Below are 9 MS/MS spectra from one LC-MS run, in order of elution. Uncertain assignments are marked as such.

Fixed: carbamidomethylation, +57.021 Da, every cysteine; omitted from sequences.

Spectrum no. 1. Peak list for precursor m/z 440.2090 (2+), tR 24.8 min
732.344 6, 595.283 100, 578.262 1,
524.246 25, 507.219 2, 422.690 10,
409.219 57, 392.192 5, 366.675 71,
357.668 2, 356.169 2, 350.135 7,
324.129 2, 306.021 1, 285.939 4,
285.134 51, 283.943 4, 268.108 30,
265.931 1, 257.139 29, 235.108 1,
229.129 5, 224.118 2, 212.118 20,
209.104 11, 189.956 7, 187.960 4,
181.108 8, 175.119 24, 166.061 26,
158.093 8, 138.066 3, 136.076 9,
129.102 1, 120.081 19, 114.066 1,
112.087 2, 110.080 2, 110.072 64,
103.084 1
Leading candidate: FHADYAR
Chance of being right: 99%
Explained intensity: 81%
Precursor neutral mass: 878.403 Da
Fragment assignments: immonium H (110.07), immonium R-NH3 (112.09), immonium F (120.08), immonium Y (136.08), y1-NH3 (158.09), y1 (175.12), HA-CO internal (181.11), HA internal (209.10), y2-NH3 (229.13), YA internal (235.11), a2 (257.14), b2 (285.13), HAD internal (324.13), ADY internal (350.14), b3 (356.17), y6-H2O 2+ (357.67), y6 2+ (366.68), y3-NH3 (392.19), y3 (409.22), y4-NH3 (507.22), y4 (524.25), y5-NH3 (578.26), y5 (595.28), y6 (732.34)

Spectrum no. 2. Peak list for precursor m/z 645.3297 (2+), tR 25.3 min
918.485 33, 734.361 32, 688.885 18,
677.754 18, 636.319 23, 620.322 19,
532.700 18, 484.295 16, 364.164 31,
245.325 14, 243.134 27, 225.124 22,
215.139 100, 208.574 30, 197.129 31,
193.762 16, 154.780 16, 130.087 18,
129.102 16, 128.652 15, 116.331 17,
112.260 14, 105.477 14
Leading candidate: ELEALNKQCGK
Chance of being right: 99%
Explained intensity: 58%
Precursor neutral mass: 1288.645 Da
Fragment assignments: y1-H2O (129.10), y1-NH3 (130.09), a2 (215.14), b2-H2O (225.12), b2 (243.13), y3 (364.16), y5 (620.32), parent-H2O 2+ (636.32), y6 (734.36), y8 (918.49)

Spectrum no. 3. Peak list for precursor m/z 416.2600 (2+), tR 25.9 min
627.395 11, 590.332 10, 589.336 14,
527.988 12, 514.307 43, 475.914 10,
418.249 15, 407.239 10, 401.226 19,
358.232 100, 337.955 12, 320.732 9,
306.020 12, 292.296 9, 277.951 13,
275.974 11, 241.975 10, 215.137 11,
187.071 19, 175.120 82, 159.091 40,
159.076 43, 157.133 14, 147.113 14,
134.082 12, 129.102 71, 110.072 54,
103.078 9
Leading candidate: no reliable match
Precursor neutral mass: 830.505 Da

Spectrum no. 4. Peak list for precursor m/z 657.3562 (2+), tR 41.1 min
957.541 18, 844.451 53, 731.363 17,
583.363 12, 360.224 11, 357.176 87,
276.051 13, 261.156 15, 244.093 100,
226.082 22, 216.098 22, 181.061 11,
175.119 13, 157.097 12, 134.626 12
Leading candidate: NELLLNQEVNK
Chance of being right: 99%
Explained intensity: 82%
Precursor neutral mass: 1312.698 Da
Fragment assignments: a2 (216.10), b2-H2O (226.08), b2 (244.09), y2 (261.16), b3 (357.18), y3 (360.22), y6 (731.36), y7 (844.45), y8 (957.54)

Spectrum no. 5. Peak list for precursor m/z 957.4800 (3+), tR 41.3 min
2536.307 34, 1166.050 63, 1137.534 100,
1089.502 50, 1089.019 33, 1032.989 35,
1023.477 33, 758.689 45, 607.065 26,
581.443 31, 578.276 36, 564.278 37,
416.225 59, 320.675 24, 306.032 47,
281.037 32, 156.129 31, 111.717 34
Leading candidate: no confident match
Precursor neutral mass: 2869.418 Da

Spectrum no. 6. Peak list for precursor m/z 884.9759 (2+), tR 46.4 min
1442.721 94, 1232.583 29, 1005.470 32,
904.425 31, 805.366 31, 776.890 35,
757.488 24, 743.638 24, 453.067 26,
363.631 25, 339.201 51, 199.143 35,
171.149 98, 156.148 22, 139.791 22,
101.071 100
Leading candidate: VVQPIQVTVSENVDNK
Chance of being right: 90%
Explained intensity: 57%
Precursor neutral mass: 1767.937 Da
Fragment assignments: a2 (171.15), b2 (199.14), y14-H2O 2+ (776.89), y7 (805.37), y8 (904.43), y9 (1005.47), y11 (1232.58), y13 (1442.72)

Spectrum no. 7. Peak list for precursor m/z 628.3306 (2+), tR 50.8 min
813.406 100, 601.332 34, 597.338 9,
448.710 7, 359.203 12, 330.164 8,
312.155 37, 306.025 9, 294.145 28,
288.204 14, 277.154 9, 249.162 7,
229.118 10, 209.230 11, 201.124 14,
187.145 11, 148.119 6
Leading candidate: EVTIPDLEPSR
Chance of being right: 99%
Explained intensity: 66%
Precursor neutral mass: 1254.647 Da
Fragment assignments: a2 (201.12), b2 (229.12), b3-H2O (312.16), b3 (330.16), y3 (359.20), y5 (601.33), y7 (813.41)

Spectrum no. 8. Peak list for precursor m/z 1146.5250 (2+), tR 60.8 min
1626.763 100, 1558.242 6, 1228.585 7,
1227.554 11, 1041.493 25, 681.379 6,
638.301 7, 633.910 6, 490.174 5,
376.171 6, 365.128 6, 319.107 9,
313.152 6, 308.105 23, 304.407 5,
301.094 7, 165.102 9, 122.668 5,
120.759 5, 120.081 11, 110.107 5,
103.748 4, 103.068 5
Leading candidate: FCGTSLPSSQWSSGEVMYLR
Chance of being right: 90%
Explained intensity: 67%
Precursor neutral mass: 2291.035 Da
Fragment assignments: immonium F (120.08), CGT-H2O internal (301.09), b2 (308.11), CGT internal (319.11), b3 (365.13), y5 (681.38), y9 (1041.49), y14 (1626.76)

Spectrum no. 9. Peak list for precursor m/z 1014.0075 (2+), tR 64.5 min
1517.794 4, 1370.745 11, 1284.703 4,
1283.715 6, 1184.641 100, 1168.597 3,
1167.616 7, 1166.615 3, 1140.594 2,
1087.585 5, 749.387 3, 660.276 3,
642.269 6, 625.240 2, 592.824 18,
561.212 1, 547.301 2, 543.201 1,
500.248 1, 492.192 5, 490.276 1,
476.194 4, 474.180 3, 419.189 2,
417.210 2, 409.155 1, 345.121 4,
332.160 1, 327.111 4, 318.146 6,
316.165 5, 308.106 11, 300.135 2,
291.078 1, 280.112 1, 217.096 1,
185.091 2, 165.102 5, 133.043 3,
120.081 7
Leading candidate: FCTTFSVPPLQTTGPFAR
Chance of being right: 99%
Explained intensity: 76%
Precursor neutral mass: 2026.000 Da
Fragment assignments: immonium F (120.08), immonium C(cam) (133.04), a2 (280.11), b2 (308.11), PFA internal (316.17), b3 (409.16), y4 (490.28), b4-H2O (492.19), y5 (547.30), y11 2+ (592.82), y7 (749.39), y10 (1087.59), y11-H2O (1166.62), y11-NH3 (1167.62), y11 (1184.64), y12 (1283.72), y13 (1370.75), y14 (1517.79)

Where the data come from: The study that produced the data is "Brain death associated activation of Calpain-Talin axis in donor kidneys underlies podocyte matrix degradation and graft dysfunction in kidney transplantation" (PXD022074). Sampled organism(s): Homo sapiens. Recorded for this sample: run type: fraction series; material: kidney cortex biopsy, pooled; fraction: gel slice 02. Digestion enzyme: trypsin. The data come from Q Exactive HF.